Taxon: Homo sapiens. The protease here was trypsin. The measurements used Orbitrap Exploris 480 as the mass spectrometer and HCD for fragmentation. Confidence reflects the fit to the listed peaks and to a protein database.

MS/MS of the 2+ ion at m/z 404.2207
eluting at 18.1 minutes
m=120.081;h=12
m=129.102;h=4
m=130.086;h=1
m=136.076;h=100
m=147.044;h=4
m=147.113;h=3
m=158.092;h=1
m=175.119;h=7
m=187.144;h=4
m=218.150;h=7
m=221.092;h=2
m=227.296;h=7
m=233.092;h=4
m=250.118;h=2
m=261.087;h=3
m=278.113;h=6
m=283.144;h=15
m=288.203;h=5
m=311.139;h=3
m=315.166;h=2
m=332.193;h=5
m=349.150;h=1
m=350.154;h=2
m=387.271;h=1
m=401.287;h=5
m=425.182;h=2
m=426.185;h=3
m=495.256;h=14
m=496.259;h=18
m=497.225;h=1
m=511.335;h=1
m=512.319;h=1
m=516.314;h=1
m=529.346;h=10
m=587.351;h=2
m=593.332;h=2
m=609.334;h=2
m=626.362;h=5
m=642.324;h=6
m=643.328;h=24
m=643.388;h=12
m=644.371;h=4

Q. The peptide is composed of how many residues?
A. 7 residues long.

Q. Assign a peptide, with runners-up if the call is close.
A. YGAEIVR
Match confidence: 98%
Also possible: none close

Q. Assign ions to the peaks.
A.
175.12 y1
387.27 y3
516.31 y4
587.35 y5
644.37 y6
221.09 b2
158.09 y1-NH3
626.36 y6-H2O
136.08 immonium Y

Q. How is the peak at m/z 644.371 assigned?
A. The peak at m/z 644.371 is assigned to y6, which represents the last 6 residues (GAEIVR), charge 1+.